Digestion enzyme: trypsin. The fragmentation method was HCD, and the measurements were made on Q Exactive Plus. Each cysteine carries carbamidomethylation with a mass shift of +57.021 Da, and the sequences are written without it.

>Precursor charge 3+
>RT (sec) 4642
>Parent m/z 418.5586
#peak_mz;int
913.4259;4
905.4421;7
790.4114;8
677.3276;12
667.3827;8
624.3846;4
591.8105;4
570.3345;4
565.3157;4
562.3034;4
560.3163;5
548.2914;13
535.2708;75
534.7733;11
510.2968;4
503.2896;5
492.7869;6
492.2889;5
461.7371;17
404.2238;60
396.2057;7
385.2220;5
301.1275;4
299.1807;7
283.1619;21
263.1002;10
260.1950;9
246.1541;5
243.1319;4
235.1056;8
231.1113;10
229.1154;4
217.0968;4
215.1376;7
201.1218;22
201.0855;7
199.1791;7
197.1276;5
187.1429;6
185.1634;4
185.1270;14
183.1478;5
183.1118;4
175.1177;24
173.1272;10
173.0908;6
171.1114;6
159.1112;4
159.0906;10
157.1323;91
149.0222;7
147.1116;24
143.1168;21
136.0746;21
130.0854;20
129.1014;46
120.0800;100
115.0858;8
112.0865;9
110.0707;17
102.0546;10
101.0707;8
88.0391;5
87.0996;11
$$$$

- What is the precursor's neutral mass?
  1252.654 Da, where the mass equals 3 times (m/z − 1.00728).

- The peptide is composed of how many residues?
  Length: 10 residues.

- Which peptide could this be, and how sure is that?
  AIFN[Deamidated]LEYRAR
Estimated probability: 0.99

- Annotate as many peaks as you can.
  175.1177 -> y1+ +R, 246.1541 -> y2+ +A, 565.3157 -> y4+ +YR, 283.1619 -> y4++, 404.2238 -> y6++ +LE, 461.7371 -> y7++ +N[Deamidated], 535.2708 -> y8++ +F, 591.8105 -> y9++ +I, 185.1270 -> b2+ +AI, 548.2914 -> y4-NH3+, 677.3276 -> y5-NH3+, 790.4114 -> y6-NH3+, 905.4421 -> y7-NH3+, 157.1323 -> a2+, 201.1218 -> int(N[Deamidated]L-CO), 215.1376 -> int(LE-CO), 229.1154 -> int(N[Deamidated]L), 235.1056 -> int(FN[Deamidated]-CO), 243.1319 -> int(LE), 263.1002 -> int(FN[Deamidated]), 102.0546 -> Imm-E, 112.0865 -> Imm-R-NH3, 120.0800 -> Imm-F, 136.0746 -> Imm-Y

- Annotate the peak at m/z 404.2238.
  What appears at m/z 404.2238 is y6++, namely the last 6 residues (LEYRAR), charge 2+.

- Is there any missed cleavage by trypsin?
  1, after R8.

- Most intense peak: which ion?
  The peak at m/z 120.0800 comes from Imm-F, that is, the immonium ion of phenylalanine.